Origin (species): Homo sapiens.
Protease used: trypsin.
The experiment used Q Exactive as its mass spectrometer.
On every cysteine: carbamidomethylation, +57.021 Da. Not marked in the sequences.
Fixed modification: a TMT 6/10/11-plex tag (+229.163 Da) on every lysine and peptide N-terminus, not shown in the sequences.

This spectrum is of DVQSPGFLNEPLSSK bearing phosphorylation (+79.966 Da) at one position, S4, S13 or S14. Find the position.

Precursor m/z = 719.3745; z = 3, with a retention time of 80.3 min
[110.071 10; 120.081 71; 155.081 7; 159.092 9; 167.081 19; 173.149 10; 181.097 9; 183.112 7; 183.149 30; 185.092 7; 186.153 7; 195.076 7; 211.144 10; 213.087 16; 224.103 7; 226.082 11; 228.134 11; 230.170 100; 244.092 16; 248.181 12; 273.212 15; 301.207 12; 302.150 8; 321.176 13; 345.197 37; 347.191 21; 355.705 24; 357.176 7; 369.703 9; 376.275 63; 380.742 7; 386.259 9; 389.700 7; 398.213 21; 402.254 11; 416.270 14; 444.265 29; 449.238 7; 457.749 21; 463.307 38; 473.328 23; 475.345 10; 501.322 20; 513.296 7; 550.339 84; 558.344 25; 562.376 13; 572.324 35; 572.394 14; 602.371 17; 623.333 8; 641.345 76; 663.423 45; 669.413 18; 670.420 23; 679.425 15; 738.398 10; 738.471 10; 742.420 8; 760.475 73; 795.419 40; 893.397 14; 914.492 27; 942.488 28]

The modified site is S4, giving DVQS[Phospho]PGFLNEPLSSK. Take y3 at 550.339, y4 at 663.423 and y5 at 760.475: this evidence fits S4 and not S13. ion(s): y3 at 550.339, y4 at 663.423 and y5 at 760.475 | fits: S4 | does not fit: S14.

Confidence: 0.99
Marked peaks: 230.17 (cleaved tag) | 550.34 (y3) | 641.35 (b4-H3PO4) | 760.48 (y5) | 120.08 (F immonium) | 376.28 (y1) | 663.42 (y4) | 795.42 (b6-H3PO4) | 463.31 (y2) | 345.20 (b1) | 572.32 (b3) | 183.15 (int. PL-CO) | 444.27 (b2) | 942.49 (b7-H3PO4) | 244.09 (int. NE) | 416.27 (a2) | 893.40 (b6) | 226.08 (int. NE-H2O) | 228.13 (int. VQ) | 738.40 (b5-H3PO4) | 211.14 (int. PL) | 302.15 (int. PGF) | 155.08 (int. PG) | 357.18 (int. LNE) | 380.74 (y5^2+)